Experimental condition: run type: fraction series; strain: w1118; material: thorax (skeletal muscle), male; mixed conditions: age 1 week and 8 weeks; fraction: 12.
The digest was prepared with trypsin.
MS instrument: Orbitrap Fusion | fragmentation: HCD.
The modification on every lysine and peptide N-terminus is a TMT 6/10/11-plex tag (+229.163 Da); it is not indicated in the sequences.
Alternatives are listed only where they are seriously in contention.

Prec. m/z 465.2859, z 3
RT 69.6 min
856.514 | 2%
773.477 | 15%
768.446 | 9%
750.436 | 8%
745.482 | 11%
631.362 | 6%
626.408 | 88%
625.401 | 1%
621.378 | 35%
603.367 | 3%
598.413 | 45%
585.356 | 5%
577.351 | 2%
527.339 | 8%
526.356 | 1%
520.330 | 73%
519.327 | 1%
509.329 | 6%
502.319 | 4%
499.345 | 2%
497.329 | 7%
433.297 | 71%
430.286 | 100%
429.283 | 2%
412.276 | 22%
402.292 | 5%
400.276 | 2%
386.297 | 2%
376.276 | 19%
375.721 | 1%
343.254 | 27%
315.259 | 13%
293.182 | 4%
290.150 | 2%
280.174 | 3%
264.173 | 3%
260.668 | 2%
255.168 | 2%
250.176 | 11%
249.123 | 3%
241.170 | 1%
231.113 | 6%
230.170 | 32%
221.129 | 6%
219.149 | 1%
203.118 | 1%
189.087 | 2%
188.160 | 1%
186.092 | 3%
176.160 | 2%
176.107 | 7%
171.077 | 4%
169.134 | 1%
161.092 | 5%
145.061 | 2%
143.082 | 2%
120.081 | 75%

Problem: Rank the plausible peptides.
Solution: ISPVFTSGK, very high

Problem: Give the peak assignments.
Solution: immonium F at 120.081 | int(SG) at 145.061 | int(TS-CO) at 161.092 | int(TS-H2O) at 171.077 | int(TS) at 189.087 | int(FT-CO) at 221.129 | whole tag at 230.170 | int(FT-H2O) at 231.113 | int(FT) at 249.123 | y3^2 at 260.668 | a1 at 315.259 | b1 at 343.254 | y5-H2O^2 at 375.721 | y1 at 376.276 | a2 at 402.292 | b2-H2O at 412.276 | b2 at 430.286 | y2 at 433.297 | a3 at 499.345 | y3-H2O at 502.319 | b3-H2O at 509.329 | y3 at 520.330 | b3 at 527.339 | a4 at 598.413 | y4-H2O at 603.367 | y4 at 621.378 | b4 at 626.408 | a5 at 745.482 | y5-H2O at 750.436 | y5 at 768.446 | b5 at 773.477 | b6-H2O at 856.514

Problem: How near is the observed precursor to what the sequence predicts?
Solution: The theoretical value, m/z 465.2867, yields a relative error of -1.7 ppm.

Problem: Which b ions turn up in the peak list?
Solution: b1, b2, b3, b4 and b5.